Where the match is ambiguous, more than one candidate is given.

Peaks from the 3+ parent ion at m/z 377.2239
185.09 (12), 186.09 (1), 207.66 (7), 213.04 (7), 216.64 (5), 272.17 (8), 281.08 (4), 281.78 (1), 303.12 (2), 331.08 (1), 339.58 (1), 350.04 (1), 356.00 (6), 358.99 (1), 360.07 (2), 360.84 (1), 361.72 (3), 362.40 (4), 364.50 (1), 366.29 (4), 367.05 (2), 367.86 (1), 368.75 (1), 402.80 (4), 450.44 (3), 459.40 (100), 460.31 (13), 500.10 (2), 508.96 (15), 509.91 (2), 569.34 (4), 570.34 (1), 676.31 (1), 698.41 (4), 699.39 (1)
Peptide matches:
  LVIKDEEKR (99%)
Formula: C49H88N14O16
Theoretical neutral mass: 1128.6503 Da
Precursor mass error: -0.4 ppm
Explained intensity: 73%
Bonds covered: 5 of 8
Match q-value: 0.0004
Measured neutral mass: 1128.650 Da
Peaks accounted for: 185.09 is a2 | 213.04 is b2 | 216.64 is y3(2+) | 272.17 is y4-H2O(2+) | 281.08 is y4(2+) | 402.80 is y6(2+) | 459.40 is y7(2+) | 508.96 is y8(2+) | 569.34 is b5 | 570.34 is b5 isotope | 698.41 is b6 | 699.39 is b6 isotope

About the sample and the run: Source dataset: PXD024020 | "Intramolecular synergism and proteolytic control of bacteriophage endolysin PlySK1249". The study covers Streptococcus agalactiae FSL S3-026 and Streptococcus dysgalactiae subsp. equisimilis SK1249. enzyme=trypsin. Fragment tolerance: 0.5 m/z.